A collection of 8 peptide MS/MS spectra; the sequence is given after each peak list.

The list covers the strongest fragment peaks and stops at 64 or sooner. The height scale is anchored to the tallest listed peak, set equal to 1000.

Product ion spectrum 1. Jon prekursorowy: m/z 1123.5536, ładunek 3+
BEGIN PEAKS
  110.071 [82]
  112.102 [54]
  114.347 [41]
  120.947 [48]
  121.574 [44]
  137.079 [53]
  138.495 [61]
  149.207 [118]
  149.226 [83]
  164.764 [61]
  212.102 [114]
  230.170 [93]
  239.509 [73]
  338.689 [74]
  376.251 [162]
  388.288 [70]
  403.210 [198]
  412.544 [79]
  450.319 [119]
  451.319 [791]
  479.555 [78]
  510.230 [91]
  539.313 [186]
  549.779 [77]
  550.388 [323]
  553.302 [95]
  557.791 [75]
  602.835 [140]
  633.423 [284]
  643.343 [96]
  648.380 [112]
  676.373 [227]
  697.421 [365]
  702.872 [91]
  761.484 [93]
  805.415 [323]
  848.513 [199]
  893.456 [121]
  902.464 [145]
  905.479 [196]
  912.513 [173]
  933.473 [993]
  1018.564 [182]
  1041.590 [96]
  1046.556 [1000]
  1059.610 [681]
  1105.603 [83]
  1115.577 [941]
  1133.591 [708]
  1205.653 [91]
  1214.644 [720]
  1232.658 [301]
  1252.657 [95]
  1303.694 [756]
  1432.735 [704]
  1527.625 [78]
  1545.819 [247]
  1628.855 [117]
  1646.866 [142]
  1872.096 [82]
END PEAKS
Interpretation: [+304.2071]-AYHEQLSVAEITSSC[+45.9877]FEPNSQM[+15.9949]VK[+304.2071] [probable, 90%]
Organism: Mus musculus
Fragment assignments: 451.319 -> y1 +K[+304.2071] | 550.388 -> y2 +V | 697.421 -> y3 +M[+15.9949] | 912.513 -> y5 +SQ | 1252.657 -> y8 +EPN | 376.251 -> b1 +[+304.2071]-A | 539.313 -> b2 +Y | 676.373 -> b3 +H | 338.689 -> b3++ | 805.415 -> b4 +E | 403.210 -> b4++ | 933.473 -> b5 +Q | 1046.556 -> b6 +L | 1133.591 -> b7 +S | 1232.658 -> b8 +V | 1303.694 -> b9 +A | 1432.735 -> b10 +E | 1545.819 -> b11 +I | 1646.866 -> b12 +T | 633.423 -> y3-CH4SO | 761.484 -> y4-CH4SO | 848.513 -> y5-CH4SO | 1059.610 -> y7-CH4SO | 1105.603 -> y7-H2O | 553.302 -> y7-H2O++ | 1115.577 -> b7-H2O | 1214.644 -> b8-H2O | 643.343 -> b9-H2O++ | 1628.855 -> b12-H2O | 902.464 -> b14-NH3++ | 648.380 -> a3 | 905.479 -> a5 | 1018.564 -> a6 | 212.102 -> int PN | 110.071 -> imm. H

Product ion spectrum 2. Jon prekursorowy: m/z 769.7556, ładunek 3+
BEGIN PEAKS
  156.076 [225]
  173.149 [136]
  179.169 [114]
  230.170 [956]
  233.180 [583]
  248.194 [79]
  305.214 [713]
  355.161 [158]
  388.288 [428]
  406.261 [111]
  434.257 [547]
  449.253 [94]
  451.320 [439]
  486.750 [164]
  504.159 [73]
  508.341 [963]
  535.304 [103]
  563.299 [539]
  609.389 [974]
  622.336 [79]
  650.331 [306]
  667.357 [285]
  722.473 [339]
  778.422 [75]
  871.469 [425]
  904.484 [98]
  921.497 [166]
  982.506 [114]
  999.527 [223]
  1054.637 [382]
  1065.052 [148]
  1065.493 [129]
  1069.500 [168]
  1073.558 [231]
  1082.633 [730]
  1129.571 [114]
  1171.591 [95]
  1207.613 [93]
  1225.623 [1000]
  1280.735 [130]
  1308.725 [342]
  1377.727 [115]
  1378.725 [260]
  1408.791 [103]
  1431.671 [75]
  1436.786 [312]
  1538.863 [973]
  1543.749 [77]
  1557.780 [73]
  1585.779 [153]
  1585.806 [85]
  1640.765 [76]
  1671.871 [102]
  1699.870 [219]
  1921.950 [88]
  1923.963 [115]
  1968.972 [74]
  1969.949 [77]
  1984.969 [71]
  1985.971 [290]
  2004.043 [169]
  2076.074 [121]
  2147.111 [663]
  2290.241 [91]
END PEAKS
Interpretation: [+304.2071]-EESK[+304.2071]PEQC[+45.9877]LTGK[+304.2071] [probable, 90%]
Organism: Mus musculus
Fragment assignments: 451.320 -> y1 +K[+304.2071] | 508.341 -> y2 +G | 609.389 -> y3 +T | 722.473 -> y4 +L | 871.469 -> y5 +C[+45.9877] | 999.527 -> y6 +Q | 1225.623 -> y8 +PE | 434.257 -> b1 +[+304.2071]-E | 563.299 -> b2 +E | 650.331 -> b3 +S | 1082.633 -> b4 +K[+304.2071] | 1308.725 -> b6 +PE | 1436.786 -> b7 +Q | 1585.779 -> b8 +C[+45.9877] | 982.506 -> y6-NH3 | 1207.613 -> y8-H2O | 406.261 -> a1 | 535.304 -> a2 | 622.336 -> a3 | 1054.637 -> a4 | 1280.735 -> a6 | 1408.791 -> a7 | 1557.780 -> a8 | 355.161 -> int PEQ | 504.159 -> int PEQC[+45.9877] | 305.214 -> cleaved tag

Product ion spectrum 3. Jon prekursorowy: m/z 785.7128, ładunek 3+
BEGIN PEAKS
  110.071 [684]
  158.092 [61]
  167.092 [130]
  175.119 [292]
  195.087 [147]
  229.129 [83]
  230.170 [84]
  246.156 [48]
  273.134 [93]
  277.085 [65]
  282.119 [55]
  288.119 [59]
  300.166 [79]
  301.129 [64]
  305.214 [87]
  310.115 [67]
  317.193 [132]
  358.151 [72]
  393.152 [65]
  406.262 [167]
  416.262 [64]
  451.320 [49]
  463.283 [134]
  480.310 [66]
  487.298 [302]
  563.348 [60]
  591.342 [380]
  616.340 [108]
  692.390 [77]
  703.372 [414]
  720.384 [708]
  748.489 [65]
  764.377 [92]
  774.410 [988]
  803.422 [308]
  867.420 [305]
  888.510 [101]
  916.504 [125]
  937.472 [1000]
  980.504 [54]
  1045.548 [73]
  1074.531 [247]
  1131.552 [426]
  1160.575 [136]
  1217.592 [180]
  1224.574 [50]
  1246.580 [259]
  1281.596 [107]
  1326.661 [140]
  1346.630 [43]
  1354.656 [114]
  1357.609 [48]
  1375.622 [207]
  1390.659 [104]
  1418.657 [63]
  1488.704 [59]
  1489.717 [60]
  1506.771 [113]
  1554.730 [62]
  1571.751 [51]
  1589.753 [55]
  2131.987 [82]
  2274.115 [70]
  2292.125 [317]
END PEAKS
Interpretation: [TMTpro]-TGQEM[Oxidation]IEDGHYASEAVAAR [secure, 99%]
Share of listed intensity explained: 88%; Backbone bonds with an ion: 18 of 18; Organism: Mus musculus
Fragment assignments: 175.119 -> y1 +R | 246.156 -> y2 +A | 317.193 -> y3 +A | 416.262 -> y4 +V | 487.298 -> y5 +A | 616.340 -> y6 +E | 703.372 -> y7 +S | 774.410 -> y8 +A | 937.472 -> y9 +Y | 1074.531 -> y10 +H | 1131.552 -> y11 +G | 1246.580 -> y12 +D | 1375.622 -> y13 +E | 1488.704 -> y14 +I | 406.262 -> b1 +[TMTpro]-T | 463.283 -> b2 +G | 591.342 -> b3 +Q | 720.384 -> b4 +E | 867.420 -> b5 +M[Oxidation] | 980.504 -> b6 +I | 1224.574 -> b8 +ED | 1281.596 -> b9 +G | 1418.657 -> b10 +H | 158.092 -> y1-NH3 | 229.129 -> y2-NH3 | 300.166 -> y3-NH3 | 1357.609 -> y13-H2O | 1571.751 -> y15-CH4SO | 803.422 -> b5-CH4SO | 916.504 -> b6-CH4SO | 1045.548 -> b7-CH4SO | 1160.575 -> b8-CH4SO | 1217.592 -> b9-CH4SO | 1354.656 -> b10-CH4SO | 563.348 -> a3 | 692.390 -> a4 | 1390.659 -> a10 | 764.377 -> p-CH4SO+++ | 167.092 -> int GH-CO | 195.087 -> int GH | 273.134 -> int HY-CO | 277.085 -> int EM[Oxidation] | 288.119 -> int ASE | 301.129 -> int HY | 310.115 -> int DGH | 358.151 -> int GHY | 110.071 -> imm. H | 305.214 -> cleaved tag | 1489.717 -> y14 isotope

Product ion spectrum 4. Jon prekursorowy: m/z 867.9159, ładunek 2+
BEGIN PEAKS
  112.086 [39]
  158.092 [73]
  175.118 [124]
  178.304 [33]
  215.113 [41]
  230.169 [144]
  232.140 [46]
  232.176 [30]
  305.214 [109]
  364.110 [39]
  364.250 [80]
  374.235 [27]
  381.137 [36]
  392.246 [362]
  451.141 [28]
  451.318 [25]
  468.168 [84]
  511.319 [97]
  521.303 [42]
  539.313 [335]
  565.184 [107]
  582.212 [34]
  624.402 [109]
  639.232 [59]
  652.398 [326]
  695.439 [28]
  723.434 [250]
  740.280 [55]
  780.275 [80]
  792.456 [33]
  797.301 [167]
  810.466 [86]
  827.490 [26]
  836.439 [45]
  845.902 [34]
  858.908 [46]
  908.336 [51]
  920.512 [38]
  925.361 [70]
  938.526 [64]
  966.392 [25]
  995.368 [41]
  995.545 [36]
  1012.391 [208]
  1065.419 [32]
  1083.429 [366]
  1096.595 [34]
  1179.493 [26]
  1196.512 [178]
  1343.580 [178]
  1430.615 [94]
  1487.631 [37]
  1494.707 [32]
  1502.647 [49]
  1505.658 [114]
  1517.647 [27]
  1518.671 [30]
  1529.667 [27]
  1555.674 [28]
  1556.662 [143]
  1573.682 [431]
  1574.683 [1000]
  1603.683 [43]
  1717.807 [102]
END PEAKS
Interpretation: [+304.2071]-SFIASQGTGNSC[+45.9877]GR [probable, 90%]
Organism: Mus musculus
Fragment assignments: 175.118 -> y1 +R | 232.140 -> y2 +G | 381.137 -> y3 +C[+45.9877] | 468.168 -> y4 +S | 582.212 -> y5 +N | 639.232 -> y6 +G | 740.280 -> y7 +T | 797.301 -> y8 +G | 925.361 -> y9 +Q | 1012.391 -> y10 +S | 1083.429 -> y11 +A | 1196.512 -> y12 +I | 1343.580 -> y13 +F | 392.246 -> b1 +[+304.2071]-S | 539.313 -> b2 +F | 652.398 -> b3 +I | 723.434 -> b4 +A | 810.466 -> b5 +S | 938.526 -> b6 +Q | 995.545 -> b7 +G | 1096.595 -> b8 +T | 158.092 -> y1-NH3 | 215.113 -> y2-NH3 | 364.110 -> y3-NH3 | 451.141 -> y4-NH3 | 565.184 -> y5-NH3 | 780.275 -> y8-NH3 | 908.336 -> y9-NH3 | 995.368 -> y10-NH3 | 1065.419 -> y11-H2O | 1179.493 -> y12-NH3 | 521.303 -> b2-H2O | 792.456 -> b5-H2O | 920.512 -> b6-H2O | 364.250 -> a1 | 511.319 -> a2 | 624.402 -> a3 | 695.439 -> a4 | 858.908 -> p-H2O++ | 112.086 -> imm. R-NH3 | 305.214 -> cleaved tag

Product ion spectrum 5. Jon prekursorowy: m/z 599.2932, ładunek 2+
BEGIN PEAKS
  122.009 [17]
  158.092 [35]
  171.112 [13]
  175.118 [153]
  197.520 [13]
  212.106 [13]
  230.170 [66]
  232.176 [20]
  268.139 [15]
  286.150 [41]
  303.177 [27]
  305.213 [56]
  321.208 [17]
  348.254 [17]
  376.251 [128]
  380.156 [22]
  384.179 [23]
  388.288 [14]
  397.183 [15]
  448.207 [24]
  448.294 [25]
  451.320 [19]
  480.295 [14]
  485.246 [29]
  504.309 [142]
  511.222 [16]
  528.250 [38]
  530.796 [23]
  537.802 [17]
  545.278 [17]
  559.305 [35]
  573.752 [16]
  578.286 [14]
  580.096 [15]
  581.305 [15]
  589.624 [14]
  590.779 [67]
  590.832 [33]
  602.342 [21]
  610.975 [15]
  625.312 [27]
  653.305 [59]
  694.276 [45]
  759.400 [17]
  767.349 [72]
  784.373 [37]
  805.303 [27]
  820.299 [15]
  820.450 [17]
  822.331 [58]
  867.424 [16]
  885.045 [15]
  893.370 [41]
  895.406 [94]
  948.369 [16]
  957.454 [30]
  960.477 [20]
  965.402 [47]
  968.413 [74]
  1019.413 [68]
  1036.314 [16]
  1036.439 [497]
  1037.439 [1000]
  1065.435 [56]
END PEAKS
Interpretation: [+304.2071]-AQC[+45.9877]NQQR [probable, 90%]
Organism: Mus musculus
Fragment assignments: 175.118 -> y1 +R | 303.177 -> y2 +Q | 545.278 -> y4 +NQ | 694.276 -> y5 +C[+45.9877] | 822.331 -> y6 +Q | 376.251 -> b1 +[+304.2071]-A | 504.309 -> b2 +Q | 653.305 -> b3 +C[+45.9877] | 767.349 -> b4 +N | 895.406 -> b5 +Q | 158.092 -> y1-NH3 | 286.150 -> y2-NH3 | 528.250 -> y4-NH3 | 805.303 -> y6-NH3 | 348.254 -> a1 | 625.312 -> a3 | 590.779 -> p-NH3++ | 305.213 -> cleaved tag

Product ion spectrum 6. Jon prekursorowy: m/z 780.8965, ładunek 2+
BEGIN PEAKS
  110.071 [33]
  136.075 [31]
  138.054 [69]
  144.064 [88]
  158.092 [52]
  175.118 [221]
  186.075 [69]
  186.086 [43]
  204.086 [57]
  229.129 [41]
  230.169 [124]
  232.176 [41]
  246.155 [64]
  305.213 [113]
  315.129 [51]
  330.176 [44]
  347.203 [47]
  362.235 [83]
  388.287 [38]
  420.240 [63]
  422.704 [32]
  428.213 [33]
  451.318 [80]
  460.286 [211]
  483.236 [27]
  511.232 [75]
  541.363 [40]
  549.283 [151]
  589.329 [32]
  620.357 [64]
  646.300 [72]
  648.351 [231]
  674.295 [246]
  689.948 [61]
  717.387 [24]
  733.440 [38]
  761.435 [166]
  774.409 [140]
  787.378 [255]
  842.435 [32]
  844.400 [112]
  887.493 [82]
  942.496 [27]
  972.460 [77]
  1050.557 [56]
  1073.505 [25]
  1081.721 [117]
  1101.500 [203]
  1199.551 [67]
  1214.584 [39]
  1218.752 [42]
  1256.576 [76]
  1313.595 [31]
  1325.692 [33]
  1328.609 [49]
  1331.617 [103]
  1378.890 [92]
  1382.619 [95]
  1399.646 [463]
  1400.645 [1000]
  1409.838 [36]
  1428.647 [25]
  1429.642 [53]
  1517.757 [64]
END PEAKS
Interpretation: [+304.2071]-GC[+45.9877]YIGQELTAR [probable, 90%]
Organism: Mus musculus
Fragment assignments: 175.118 -> y1 +R | 246.155 -> y2 +A | 347.203 -> y3 +T | 460.286 -> y4 +L | 589.329 -> y5 +E | 717.387 -> y6 +Q | 774.409 -> y7 +G | 887.493 -> y8 +I | 1050.557 -> y9 +Y | 1199.551 -> y10 +C[+45.9877] | 362.235 -> b1 +[+304.2071]-G | 511.232 -> b2 +C[+45.9877] | 674.295 -> b3 +Y | 787.378 -> b4 +I | 844.400 -> b5 +G | 972.460 -> b6 +Q | 1101.500 -> b7 +E | 1214.584 -> b8 +L | 158.092 -> y1-NH3 | 229.129 -> y2-NH3 | 330.176 -> y3-NH3 | 483.236 -> a2 | 646.300 -> a3 | 1073.505 -> a7 | 315.129 -> int GQE | 428.213 -> int IGQE | 136.075 -> imm. Y | 305.213 -> cleaved tag

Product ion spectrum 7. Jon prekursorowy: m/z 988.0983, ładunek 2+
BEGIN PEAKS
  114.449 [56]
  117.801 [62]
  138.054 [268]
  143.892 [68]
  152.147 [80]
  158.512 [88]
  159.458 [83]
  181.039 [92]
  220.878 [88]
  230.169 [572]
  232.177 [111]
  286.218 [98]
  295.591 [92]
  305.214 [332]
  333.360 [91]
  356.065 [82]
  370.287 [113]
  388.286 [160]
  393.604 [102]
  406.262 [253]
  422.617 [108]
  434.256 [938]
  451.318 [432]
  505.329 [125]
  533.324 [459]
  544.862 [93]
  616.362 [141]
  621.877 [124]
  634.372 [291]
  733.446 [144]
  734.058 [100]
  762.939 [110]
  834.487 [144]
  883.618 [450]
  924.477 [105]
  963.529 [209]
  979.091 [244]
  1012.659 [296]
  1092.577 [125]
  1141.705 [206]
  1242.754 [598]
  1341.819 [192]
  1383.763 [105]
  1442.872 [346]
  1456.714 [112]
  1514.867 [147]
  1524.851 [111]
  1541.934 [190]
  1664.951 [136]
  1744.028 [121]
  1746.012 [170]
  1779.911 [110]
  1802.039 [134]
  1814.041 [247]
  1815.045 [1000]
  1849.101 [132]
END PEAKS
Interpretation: [TMTpro]-EVTVTEEK[TMTpro]K[TMTpro] [secure, 99%]
Share of listed intensity explained: 55%; Backbone bonds with an ion: 8 of 8; Organism: Mus musculus
Fragment assignments: 451.318 -> y1 +K[TMTpro] | 883.618 -> y2 +K[TMTpro] | 1012.659 -> y3 +E | 1141.705 -> y4 +E | 1242.754 -> y5 +T | 621.877 -> y5++ | 1341.819 -> y6 +V | 1442.872 -> y7 +T | 1541.934 -> y8 +V | 434.256 -> b1 +[TMTpro]-E | 533.324 -> b2 +V | 634.372 -> b3 +T | 733.446 -> b4 +V | 834.487 -> b5 +T | 963.529 -> b6 +E | 1092.577 -> b7 +E | 762.939 -> b8++ +K[TMTpro] | 616.362 -> b3-H2O | 406.262 -> a1 | 505.329 -> a2 | 979.091 -> p-H2O++ | 305.214 -> cleaved tag

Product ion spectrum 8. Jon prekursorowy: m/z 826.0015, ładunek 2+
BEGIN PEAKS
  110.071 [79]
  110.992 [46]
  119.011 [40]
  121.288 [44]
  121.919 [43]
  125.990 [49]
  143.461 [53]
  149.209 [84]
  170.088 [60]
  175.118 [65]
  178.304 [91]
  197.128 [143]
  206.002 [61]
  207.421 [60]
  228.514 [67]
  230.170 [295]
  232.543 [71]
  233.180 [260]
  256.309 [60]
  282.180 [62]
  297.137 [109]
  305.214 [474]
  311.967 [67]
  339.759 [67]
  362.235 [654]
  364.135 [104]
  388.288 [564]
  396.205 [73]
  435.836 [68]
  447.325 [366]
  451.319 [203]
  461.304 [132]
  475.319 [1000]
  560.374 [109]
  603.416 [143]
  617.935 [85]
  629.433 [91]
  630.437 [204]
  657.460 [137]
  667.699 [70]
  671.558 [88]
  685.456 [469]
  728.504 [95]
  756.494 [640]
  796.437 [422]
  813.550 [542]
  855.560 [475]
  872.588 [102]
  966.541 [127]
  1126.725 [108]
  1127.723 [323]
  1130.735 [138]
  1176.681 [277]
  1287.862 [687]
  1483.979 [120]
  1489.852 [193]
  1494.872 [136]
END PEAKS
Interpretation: [+304.2071]-GLPLAVK[+304.2071]PVC[+45.9877] [probable, 90%]
Organism: Mus musculus
Fragment assignments: 364.135 -> y3 +PVC[+45.9877] | 796.437 -> y4 +K[+304.2071] | 966.541 -> y6 +AV | 1176.681 -> y8 +PL | 362.235 -> b1 +[+304.2071]-G | 475.319 -> b2 +L | 685.456 -> b4 +PL | 756.494 -> b5 +A | 855.560 -> b6 +V | 1287.862 -> b7 +K[+304.2071] | 1483.979 -> b9 +PV | 447.325 -> a2 | 657.460 -> a4 | 197.128 -> int PV | 282.180 -> int PLA | 603.416 -> int AVK[+304.2071] | 629.433 -> int VK[+304.2071]P | 813.550 -> int PLAVK[+304.2071] | 305.214 -> cleaved tag

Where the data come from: Taxonomy: Mus musculus. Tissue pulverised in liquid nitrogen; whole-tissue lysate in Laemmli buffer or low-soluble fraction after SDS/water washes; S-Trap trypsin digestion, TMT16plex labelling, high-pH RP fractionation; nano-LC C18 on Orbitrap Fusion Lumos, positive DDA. Digest: trypsin. Spectra from Orbitrap Fusion Lumos.